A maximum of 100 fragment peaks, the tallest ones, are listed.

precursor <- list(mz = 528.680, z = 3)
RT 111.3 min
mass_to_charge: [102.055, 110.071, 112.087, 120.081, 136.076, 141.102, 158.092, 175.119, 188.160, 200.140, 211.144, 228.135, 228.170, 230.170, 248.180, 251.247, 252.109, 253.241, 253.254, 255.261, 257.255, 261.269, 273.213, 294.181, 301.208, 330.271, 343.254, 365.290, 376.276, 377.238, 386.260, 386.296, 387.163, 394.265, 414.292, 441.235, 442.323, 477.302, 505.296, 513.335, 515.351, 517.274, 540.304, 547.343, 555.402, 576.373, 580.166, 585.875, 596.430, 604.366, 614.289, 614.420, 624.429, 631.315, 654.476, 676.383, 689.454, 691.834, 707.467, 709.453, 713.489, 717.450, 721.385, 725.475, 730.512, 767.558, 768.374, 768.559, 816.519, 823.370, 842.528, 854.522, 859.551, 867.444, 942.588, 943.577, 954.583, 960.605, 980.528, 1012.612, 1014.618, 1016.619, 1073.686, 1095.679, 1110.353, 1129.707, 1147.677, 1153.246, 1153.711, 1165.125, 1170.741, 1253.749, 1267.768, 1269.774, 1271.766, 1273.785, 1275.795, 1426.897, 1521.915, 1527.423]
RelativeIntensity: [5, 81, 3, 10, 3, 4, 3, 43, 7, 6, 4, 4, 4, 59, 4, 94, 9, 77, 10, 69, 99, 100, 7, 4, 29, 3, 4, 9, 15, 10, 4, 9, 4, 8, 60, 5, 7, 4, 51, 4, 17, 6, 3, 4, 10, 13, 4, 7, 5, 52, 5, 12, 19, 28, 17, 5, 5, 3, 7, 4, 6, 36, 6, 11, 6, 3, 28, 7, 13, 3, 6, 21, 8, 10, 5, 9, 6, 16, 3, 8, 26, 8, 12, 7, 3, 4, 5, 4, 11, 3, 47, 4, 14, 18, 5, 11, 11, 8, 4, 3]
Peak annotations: 175.119 y1 +R, 730.512 y4 +VVK(+229.16), 859.551 y5 +E, 960.605 y6 +T, 1073.686 y7 +L, 1170.741 y8 +P, 585.875 y8++, 301.208 b1 +(+229.16)-A, 414.292 b2 +L, 624.429 b4 +PL, 725.475 b5 +T, 854.522 b6 +E, 158.092 y1-NH3, 515.351 y2-NH3, 614.420 y3-NH3, 713.489 y4-NH3, 842.528 y5-NH3, 942.588 y6-H2O, 943.577 y6-NH3, 1153.711 y8-NH3, 707.467 b5-H2O, 273.213 a1, 386.296 a2, 596.430 a4, 441.235 internal-PLTE, 540.304 internal-PLTEV, 102.055 imm E, 112.087 imm R-NH3, 230.170 intact tag
Rank 1: (+229.16)-ALPLTEVVK(+229.16)R (prob. 99%)
Mods: a TMT 6/10/11-plex tag on the N-terminus and a TMT 6/10/11-plex tag on K9
Formula: C67[13C]8H132N16[15N]2O18
Intensity explained: 28%
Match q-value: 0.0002
Protein: E1 ubiquitin-activating enzyme (MGAL_10B049942, A0A8B6GA17)
Neutral mass: 1583.018 Da

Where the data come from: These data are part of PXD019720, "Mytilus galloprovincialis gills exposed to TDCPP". The sample comes from Mytilus galloprovincialis. Conditions of this sample: run type: fraction series; material: gills; mixed conditions: control, solvent control (acetone) and TDCPP 10 µg/L at 7 and 28 days; extract: high pH reversed-phase peptide fraction; fraction: fraction 7. enzyme=trypsin. The instrument was LTQ Orbitrap Elite.